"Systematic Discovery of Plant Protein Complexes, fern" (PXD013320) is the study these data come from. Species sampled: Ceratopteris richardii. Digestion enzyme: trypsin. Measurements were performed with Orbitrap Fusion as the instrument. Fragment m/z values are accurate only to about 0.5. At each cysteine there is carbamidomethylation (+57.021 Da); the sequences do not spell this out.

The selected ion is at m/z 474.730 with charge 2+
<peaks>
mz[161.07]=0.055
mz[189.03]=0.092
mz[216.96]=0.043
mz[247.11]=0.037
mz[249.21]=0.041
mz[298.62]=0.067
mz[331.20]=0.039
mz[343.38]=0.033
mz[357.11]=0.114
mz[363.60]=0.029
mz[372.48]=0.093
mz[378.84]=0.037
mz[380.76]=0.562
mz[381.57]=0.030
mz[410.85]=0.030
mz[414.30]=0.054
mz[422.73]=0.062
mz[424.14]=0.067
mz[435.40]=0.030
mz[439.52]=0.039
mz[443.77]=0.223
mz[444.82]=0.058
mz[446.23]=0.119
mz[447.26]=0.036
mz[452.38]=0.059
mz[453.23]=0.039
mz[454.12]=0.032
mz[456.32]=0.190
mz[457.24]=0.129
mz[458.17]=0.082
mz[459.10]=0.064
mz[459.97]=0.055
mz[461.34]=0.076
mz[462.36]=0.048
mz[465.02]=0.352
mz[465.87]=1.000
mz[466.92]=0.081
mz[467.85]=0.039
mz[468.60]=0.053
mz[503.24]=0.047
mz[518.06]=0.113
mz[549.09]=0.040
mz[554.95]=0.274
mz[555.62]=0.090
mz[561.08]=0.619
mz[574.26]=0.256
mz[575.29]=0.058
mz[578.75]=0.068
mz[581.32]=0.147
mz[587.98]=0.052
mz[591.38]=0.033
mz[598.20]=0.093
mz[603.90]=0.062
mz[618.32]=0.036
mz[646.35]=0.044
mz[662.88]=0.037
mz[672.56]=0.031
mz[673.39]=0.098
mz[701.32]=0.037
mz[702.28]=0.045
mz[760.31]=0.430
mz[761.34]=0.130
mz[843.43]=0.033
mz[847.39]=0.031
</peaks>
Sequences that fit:
- TSWQDGVR, probability 0.98
Monoisotopic mass: 947.4461 Da
Intensity explained: 42%
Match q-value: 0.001
Protein: Monocopper oxidase-like protein SKU5 (KP509_03G066500, A0A8T2V7N8)
Protein positions: 88-95
Organism: Ceratopteris richardii
Fragment ions: {"a2": 161.07, "b2": 189.03, "y3": 331.20, "b3-H2O": 357.11, "y6 2+": 380.76, "y4": 446.23, "y4 M+1": 447.26, "precursor-H2O 2+": 465.87, "b4": 503.24, "y5": 574.26, "y5 M+1": 575.29, "b5": 618.32, "y6": 760.31, "y6 M+1": 761.34, "y7": 847.39}